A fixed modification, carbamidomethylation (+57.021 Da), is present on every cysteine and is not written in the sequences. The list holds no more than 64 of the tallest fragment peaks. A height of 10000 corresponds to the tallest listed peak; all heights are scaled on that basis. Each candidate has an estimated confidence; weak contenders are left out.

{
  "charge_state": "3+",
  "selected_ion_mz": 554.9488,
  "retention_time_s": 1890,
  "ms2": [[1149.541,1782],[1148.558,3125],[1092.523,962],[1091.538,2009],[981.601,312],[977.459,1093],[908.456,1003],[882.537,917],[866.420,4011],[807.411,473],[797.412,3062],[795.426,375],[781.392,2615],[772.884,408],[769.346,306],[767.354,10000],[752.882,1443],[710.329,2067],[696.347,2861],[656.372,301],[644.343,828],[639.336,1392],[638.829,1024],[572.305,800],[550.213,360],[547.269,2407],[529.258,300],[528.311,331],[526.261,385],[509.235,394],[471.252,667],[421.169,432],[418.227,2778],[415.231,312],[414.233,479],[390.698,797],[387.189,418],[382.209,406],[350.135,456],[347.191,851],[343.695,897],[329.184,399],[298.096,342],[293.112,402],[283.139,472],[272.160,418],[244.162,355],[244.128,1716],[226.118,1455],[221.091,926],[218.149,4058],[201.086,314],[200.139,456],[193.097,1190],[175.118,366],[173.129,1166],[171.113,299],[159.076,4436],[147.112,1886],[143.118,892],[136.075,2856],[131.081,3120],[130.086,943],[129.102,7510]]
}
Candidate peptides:
1) TGLDKGPQVGYEAEAK	high
Modifications: none
Elemental formula: C72H115N19O26
Share of listed intensity explained: 86%
Bond coverage: 14 of 15
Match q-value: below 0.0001
Source protein: Trifunctional enzyme subunit alpha, mitochondrial (A0A7M7GF85)
Protein's organism: Nasonia vitripennis
Order not fixed by the main ion series: P7-Q8
Labelled peaks: y1 at 147.11 | y2 at 218.15 | y3 at 347.19 | y4 at 418.23 | y5 at 547.27 | y6 at 710.33 | y7 at 767.35 | y8 at 866.42 | y10 at 1091.54 | y11 at 1148.56 | y12 2+ at 638.83 | y13 2+ at 696.35 | y14 2+ at 752.88 | y15 2+ at 781.39 | b2 at 159.08 | b3 at 272.16 | b4 at 387.19 | b6 at 572.31 | b8 at 797.41 | y1-H2O at 129.10 | y1-NH3 at 130.09 | y2-H2O at 200.14 | y3-H2O at 329.18 | y5-H2O at 529.26 | y9-NH3 at 977.46 | y15-NH3 2+ at 772.88 | b8-NH3 2+ at 390.70 | a2 at 131.08 | a3 at 244.16 | int(GL-CO) at 143.12 | int(GL) at 171.11 | int(GY-CO) at 193.10 | int(EA) at 201.09 | int(GY) at 221.09 | int(PQ) at 226.12 | int(DK) at 244.13 | int(GPQ) at 283.14 | int(YE) at 293.11 | int(GYE) at 350.14 | int(GPQV) at 382.21 | int(GLDK) at 414.23 | int(GYEA) at 421.17 | immonium Y at 136.08 | y12 2+ M+1 at 639.34

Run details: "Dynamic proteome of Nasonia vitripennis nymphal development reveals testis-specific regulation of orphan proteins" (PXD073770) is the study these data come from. Sample origin: Nasonia vitripennis. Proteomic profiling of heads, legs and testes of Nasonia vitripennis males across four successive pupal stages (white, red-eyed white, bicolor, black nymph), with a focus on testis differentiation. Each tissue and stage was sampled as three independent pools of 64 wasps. Proteolysis: trypsin. Instrument | Q Exactive HF.